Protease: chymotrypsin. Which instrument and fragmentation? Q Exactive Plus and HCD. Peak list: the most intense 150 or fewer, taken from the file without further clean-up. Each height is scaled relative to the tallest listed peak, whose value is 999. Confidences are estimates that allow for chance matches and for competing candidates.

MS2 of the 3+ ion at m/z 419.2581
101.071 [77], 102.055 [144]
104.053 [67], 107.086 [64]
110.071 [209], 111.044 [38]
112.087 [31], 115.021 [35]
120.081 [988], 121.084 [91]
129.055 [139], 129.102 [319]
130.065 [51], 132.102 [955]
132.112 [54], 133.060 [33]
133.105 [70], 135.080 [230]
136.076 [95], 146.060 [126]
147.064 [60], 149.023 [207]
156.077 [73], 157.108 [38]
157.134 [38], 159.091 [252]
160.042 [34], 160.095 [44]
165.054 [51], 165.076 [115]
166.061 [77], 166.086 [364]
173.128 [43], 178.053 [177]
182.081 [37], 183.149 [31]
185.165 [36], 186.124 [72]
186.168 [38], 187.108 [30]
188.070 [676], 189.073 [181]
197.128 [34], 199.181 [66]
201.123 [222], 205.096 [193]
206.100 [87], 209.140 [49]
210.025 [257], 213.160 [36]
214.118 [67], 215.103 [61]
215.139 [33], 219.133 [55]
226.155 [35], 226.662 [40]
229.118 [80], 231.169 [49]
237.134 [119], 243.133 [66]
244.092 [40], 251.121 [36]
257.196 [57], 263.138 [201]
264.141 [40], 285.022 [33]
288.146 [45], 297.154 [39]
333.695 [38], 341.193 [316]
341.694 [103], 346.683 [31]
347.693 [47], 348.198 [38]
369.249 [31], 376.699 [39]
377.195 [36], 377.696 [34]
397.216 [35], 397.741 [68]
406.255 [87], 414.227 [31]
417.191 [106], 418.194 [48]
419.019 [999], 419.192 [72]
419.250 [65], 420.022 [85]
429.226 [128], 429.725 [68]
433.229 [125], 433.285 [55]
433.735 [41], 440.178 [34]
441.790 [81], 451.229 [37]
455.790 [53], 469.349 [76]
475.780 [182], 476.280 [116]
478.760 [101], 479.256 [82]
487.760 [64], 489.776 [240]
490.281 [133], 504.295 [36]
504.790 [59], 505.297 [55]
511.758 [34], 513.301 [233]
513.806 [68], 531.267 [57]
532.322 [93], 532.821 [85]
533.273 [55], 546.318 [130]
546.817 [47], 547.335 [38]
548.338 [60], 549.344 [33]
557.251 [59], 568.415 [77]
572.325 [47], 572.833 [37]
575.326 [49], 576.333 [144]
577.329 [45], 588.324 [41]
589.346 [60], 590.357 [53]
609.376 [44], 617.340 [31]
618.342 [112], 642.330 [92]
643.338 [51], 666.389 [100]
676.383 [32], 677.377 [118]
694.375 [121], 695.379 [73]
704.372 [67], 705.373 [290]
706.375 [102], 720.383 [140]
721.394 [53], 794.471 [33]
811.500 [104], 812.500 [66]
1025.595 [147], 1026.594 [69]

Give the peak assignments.
y1 (132.102), y2 (231.169), b2 (257.196), b2++ (129.102), b4 (469.349), b5 (568.415), b7 (811.500), b7++ (406.255), b8++ (455.790), b9 (1025.595), b9++ (513.301), y2-H2O (213.160), b4-NH3++ (226.662), b7-NH3 (794.471), b7-NH3++ (397.741), b9-H2O++ (504.295), b9-NH3++ (504.790), E immonium (102.055), y1 13C (133.105), b9++ 13C (513.806), b7 13C (812.500), b9 13C (1026.594)

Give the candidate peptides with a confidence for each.
KKLVVENVDVL
Confidence: 99%

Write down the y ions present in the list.
y1 and y2.

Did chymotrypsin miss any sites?
It contains 1, located after L3.

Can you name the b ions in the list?
b2, b4, b5, b7, b8 and b9.